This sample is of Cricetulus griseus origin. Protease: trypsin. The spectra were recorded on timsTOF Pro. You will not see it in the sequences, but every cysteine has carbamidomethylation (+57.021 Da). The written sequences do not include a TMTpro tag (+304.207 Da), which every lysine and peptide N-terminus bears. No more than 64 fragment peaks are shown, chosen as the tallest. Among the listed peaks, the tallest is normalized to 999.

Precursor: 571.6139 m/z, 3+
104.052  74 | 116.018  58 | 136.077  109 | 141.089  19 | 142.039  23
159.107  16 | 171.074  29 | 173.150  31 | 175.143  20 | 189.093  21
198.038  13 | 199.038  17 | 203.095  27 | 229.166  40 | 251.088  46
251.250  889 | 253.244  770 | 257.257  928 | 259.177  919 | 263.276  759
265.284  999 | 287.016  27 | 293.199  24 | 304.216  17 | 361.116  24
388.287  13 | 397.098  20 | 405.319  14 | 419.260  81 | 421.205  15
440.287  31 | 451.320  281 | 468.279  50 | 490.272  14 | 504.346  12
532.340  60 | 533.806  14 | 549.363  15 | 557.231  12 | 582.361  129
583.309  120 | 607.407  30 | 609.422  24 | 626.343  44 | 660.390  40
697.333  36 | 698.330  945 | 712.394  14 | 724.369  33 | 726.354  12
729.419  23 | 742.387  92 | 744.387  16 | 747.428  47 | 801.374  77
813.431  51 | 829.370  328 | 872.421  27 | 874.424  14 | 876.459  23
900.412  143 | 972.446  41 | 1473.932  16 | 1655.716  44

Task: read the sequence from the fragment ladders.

The neutral mass calculated from the precursor m/z 571.6139 and charge 3+ is 1711.820 Da.

The y ladder begins at 19.018 (water plus a proton) and is read from the C-terminus:
y1 451.320: +432.302 = K(+304.21)
y2 582.361: +131.041 = M
y3 742.387: +160.026 = C(+57.02)
y4 813.431: +71.044 = A
Mass difference, last y ion to MH+: 899.40 = a gap (residues unknown)

b series read N-terminus first; origin at a proton (1.007):
b1 468.279: +467.272 = Y with the terminal +304.21
b2 583.309: +115.030 = D
b3 698.330: +115.021 = D
b4 829.370: +131.040 = M
b5 900.412: +71.042 = A

It matches YDDMAACMK, which is 1711.823 Da by calculation.

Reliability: 0.99
Marked peaks:
- 104.052: Imm-M
- 136.077: Imm-Y
- 440.287: a1
- 451.320: y1
- 468.279: b1
- 582.361: y2
- 583.309: b2
- 698.330: b3
- 742.387: y3
- 801.374: a4
- 813.431: y4
- 829.370: b4
- 872.421: a5
- 900.412: b5